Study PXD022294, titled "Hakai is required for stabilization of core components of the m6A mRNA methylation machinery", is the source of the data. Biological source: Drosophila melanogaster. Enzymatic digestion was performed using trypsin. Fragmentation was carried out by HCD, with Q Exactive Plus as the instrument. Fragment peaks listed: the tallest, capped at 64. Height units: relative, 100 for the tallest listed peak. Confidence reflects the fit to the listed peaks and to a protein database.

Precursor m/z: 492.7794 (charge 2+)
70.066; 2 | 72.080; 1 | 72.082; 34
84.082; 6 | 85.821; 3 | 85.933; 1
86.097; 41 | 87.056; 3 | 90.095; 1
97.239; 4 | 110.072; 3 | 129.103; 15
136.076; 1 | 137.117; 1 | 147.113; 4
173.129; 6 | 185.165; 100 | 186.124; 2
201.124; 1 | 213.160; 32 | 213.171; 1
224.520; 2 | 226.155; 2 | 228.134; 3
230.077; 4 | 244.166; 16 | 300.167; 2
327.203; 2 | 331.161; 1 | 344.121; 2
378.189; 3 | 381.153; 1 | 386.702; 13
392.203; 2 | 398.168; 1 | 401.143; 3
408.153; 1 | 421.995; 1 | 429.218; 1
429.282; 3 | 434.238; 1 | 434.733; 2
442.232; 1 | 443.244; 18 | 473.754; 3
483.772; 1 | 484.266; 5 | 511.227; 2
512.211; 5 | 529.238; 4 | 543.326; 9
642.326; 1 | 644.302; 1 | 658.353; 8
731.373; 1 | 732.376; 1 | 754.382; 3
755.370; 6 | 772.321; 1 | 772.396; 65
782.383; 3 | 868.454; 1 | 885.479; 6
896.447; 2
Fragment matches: 147.113 y1 +K, 244.166 y2 +P, 429.282 y4 +GK, 543.326 y5 +N, 658.353 y6 +D, 772.396 y7 +N, 386.702 y7(2+), 885.479 y8 +I, 443.244 y8(2+), 213.160 b2 +VI, 327.203 b3 +N, 442.232 b4 +D, 129.103 y1-H2O, 226.155 y2-H2O, 754.382 y7-H2O, 755.370 y7-NH3, 378.189 y7-NH3(2+), 868.454 y8-NH3, 434.238 y8-H2O(2+), 434.733 y8-NH3(2+), 185.165 a2, 483.772 parent-H2O(2+), 484.266 parent-NH3(2+), 186.124 int GK, 228.134 int IN, 230.077 int ND, 300.167 int NGK, 344.121 int NDN, 401.143 int NDNG, 70.066 immonium P, 72.082 immonium V, 84.082 immonium K-NH3, 86.097 immonium L/I, 87.056 immonium N
Candidate sequences:
- VINDNGKPK, probability 99%
Chemical formula: C42H73N13O14 | Mass error: +4.3 ppm | Share of listed intensity explained: 87% | Cleavages seen: 7 of 8 | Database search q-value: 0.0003 | Stretches of unproven order: G6-K7